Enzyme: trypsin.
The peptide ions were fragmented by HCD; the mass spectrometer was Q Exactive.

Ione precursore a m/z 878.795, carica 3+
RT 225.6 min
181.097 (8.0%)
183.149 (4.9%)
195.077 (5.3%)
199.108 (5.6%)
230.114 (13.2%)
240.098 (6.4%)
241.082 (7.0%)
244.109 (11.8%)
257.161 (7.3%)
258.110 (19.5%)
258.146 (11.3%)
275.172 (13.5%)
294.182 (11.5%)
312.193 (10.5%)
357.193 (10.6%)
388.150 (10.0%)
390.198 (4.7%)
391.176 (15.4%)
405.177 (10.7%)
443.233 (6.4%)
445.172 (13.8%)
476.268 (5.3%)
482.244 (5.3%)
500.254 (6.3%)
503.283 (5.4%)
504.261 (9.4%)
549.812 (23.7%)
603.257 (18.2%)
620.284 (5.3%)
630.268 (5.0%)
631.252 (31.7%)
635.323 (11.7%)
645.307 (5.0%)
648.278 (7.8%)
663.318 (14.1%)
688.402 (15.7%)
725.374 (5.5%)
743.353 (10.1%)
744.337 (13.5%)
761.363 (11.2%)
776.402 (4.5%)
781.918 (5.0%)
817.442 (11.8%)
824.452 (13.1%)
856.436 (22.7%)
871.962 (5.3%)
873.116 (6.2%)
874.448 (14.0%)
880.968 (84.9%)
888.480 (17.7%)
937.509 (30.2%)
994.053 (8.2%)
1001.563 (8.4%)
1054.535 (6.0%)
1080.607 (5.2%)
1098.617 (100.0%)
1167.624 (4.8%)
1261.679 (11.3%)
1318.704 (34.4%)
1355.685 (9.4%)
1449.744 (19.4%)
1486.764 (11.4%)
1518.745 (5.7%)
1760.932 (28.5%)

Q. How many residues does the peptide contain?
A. The peptide is 23 residues long.

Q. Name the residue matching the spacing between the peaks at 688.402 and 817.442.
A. Observed difference: 129.040. Matching residue: glutamate (E). Residue mass: 129.043.

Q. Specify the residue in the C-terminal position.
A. Lysine (K)

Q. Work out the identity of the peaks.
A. 181.097 -> internal PT-H2O | 199.108 -> internal PT | 230.114 -> a2 | 240.098 -> b2-H2O | 241.082 -> b2-NH3 | 244.109 -> internal GW | 257.161 -> y2-H2O | 258.110 -> b2 | 258.146 -> y2-NH3 | 275.172 -> y2 | 294.182 -> internal IPT-H2O | 312.193 -> internal IPT | 357.193 -> internal GWI | 388.150 -> b3-NH3 | 390.198 -> y3 | 391.176 -> internal FGW | 405.177 -> b3 | 443.233 -> internal PTLM | 445.172 -> b4-NH3 | 500.254 -> internal PTLMG | 503.283 -> y4 | 504.261 -> internal FGWI | 549.812 -> y10++ | 620.284 -> a5 | 630.268 -> b5-H2O | 631.252 -> b5-NH3 | 648.278 -> b5 | 663.318 -> internal PTLMGY | 688.402 -> y6 | 725.374 -> y13++ | 743.353 -> b6-H2O | 744.337 -> b6-NH3 | 761.363 -> b6 | 781.918 -> y14++ | 817.442 -> y7 | 856.436 -> b7-H2O | 871.962 -> y16-H2O++ | 873.116 -> p-NH3+++ | 874.448 -> b7 | 880.968 -> y16++ | 888.480 -> y8 | 937.509 -> y17++ | 994.053 -> y18++ | 1001.563 -> y9 | 1054.535 -> b9-H2O | 1080.607 -> y10-H2O | 1098.617 -> y10 | 1167.624 -> b10-H2O | 1261.679 -> y11 | 1318.704 -> y12 | 1355.685 -> b12-H2O | 1449.744 -> y13 | 1518.745 -> b13-H2O | 1760.932 -> y16

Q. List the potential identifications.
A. QEFGWIIPTLMGYPLAEGKLDQK - very strong, 99%

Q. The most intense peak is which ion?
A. mz=1098.617; ion=y10; description=the last 10 residues (PLAEGKLDQK), charge 1+

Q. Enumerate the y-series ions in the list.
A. y2, y3, y4, y6, y7, y8, y9, y10, y11, y12, y13, y14, y16, y17 and y18.

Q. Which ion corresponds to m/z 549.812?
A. m/z 549.812 corresponds to y10++, i.e. the last 10 residues (PLAEGKLDQK), charge 2+.

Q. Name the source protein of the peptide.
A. Carboxylesterase 1D (Ces1d, Q8VCT4), residues 352 to 374.